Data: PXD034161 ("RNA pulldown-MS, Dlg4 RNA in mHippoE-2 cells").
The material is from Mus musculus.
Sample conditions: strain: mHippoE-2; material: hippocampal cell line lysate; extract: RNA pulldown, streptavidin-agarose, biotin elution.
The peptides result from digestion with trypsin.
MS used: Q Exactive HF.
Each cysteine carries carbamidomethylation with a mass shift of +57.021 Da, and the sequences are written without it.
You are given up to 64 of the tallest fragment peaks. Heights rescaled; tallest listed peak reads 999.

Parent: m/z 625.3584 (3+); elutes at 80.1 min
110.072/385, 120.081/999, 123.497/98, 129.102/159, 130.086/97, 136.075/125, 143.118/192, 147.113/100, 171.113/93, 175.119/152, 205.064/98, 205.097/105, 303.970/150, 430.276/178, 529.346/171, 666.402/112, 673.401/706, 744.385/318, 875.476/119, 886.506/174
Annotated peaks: 110.072 (imm(H)) | 143.118 (a2) | 171.113 (b2) | 175.119 (y1) | 529.346 (y4) | 673.401 (y6) | 744.385 (b8-H2O) | 875.476 (b9) | 886.506 (y8)
Best hit: GLVPHNGSLINVGSLLQR (confidence 0.90)
Modifications: none | Elemental formula: C82H140N26O24 | Bond coverage: 6 of 17 | Precursor neutral mass: 1873.053 Da | Residues the ladder does not order: G1-L2, V3-L9, N11-V12, G13-S14, L15-Q17